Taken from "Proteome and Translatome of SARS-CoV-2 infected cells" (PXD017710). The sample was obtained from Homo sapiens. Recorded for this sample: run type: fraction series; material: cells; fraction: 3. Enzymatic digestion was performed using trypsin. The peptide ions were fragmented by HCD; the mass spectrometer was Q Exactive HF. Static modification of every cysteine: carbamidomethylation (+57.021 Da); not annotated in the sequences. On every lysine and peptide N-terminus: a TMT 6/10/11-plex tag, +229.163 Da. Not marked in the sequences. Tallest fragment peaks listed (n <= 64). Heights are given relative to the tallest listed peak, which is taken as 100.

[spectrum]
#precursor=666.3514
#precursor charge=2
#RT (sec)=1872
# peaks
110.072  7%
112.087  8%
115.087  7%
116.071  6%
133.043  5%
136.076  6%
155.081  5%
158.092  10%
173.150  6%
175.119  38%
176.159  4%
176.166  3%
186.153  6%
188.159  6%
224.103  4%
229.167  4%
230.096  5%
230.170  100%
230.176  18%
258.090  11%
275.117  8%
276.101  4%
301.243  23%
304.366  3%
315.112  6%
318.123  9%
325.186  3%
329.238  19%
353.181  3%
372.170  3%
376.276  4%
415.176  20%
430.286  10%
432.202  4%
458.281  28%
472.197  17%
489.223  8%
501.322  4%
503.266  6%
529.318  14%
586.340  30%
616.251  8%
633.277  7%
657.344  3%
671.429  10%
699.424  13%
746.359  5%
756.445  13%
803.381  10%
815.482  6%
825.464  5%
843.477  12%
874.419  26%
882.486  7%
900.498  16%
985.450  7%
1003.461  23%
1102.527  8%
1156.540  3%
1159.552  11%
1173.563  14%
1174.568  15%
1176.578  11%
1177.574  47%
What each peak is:
mz,ion
112.087,R-NH3 immonium
133.043,C(cam) immonium
155.081,internal-GP
158.092,y1-NH3
175.119,y1
230.096,internal-PC-CO
230.170,tag ion
258.090,internal-PC
301.243,a1
315.112,internal-GPC
318.123,y2-NH3
329.238,b1
415.176,y3-NH3
430.286,a2
432.202,y3
458.281,b2
472.197,y4-NH3
489.223,y4
501.322,a3
529.318,b3
586.340,b4
616.251,y6-NH3
633.277,y6
657.344,parent-H2O²⁺
671.429,a5
699.424,b5
746.359,y7
756.445,b6
803.381,y8
815.482,a7
825.464,b7-H2O
843.477,b7
874.419,y9
882.486,b8-H2O
900.498,b8
985.450,y10-H2O
1003.461,y10
Candidate sequences:
  VEAGLGSGPCR	firm
PTMs: only the fixed ones | Precursor error: +1.2 ppm | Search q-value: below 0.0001 | Species: Homo sapiens | Order taken from the database: P9-C10